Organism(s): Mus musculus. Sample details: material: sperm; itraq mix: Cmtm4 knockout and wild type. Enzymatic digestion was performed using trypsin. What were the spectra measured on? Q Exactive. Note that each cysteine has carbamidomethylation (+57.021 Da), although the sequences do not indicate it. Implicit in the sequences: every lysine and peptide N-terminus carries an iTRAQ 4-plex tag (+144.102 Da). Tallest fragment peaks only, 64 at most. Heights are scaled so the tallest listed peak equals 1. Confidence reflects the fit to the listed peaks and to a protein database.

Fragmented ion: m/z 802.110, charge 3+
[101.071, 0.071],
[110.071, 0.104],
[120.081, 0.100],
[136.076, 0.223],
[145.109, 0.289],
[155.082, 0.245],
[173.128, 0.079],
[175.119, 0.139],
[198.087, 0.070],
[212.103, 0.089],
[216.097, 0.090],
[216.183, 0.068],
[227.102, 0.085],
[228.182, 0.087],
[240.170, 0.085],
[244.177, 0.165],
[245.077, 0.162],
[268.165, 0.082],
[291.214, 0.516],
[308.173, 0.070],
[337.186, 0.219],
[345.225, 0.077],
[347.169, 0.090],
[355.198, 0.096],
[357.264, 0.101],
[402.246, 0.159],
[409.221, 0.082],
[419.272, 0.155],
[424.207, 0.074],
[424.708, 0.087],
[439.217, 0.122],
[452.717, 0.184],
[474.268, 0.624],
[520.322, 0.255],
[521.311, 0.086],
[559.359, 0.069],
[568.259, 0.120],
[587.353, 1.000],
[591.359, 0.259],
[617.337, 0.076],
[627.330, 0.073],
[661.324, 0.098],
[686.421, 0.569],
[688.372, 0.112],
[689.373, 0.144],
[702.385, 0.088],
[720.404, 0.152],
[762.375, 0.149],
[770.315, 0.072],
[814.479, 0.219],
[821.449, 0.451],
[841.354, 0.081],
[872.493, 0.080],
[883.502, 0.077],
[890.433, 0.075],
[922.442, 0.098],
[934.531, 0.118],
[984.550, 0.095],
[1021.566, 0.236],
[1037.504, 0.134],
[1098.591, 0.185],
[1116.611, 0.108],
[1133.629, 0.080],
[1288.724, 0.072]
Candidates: {"SIELVQSTNPGLSITEATQK": "very high, 99%"}
Mods: only the fixed ones
Theoretical neutral mass: 2403.3101 Da
Matched intensity: 63%
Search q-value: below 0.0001
Protein match: Hyaluronidase PH-20 (Spam1, P48794)
Protein positions: 167-186
Stretches of unproven order: S1-I2, S7-N9, P10-L12
Annotated peaks: 101.07 -> immonium Q | 145.11 -> intact tag | 155.08 -> internal PG | 198.09 -> internal QS-H2O | 212.10 -> internal NP | 216.10 -> internal QS | 268.17 -> internal PGL | 291.21 -> y1 | 345.23 -> b2 | 355.20 -> internal PGLS | 402.25 -> y2-NH3 | 419.27 -> y2 | 474.27 -> b3 | 520.32 -> y3 | 559.36 -> a4 | 587.35 -> b4 | 591.36 -> y4 | 686.42 -> b5 | 702.39 -> y5-H2O | 720.40 -> y5 | 814.48 -> b6 | 821.45 -> y6 | 883.50 -> b7-H2O | 934.53 -> y7 | 984.55 -> b8-H2O | 1021.57 -> y8 | 1098.59 -> b9-H2O | 1116.61 -> b9 | 1288.72 -> y11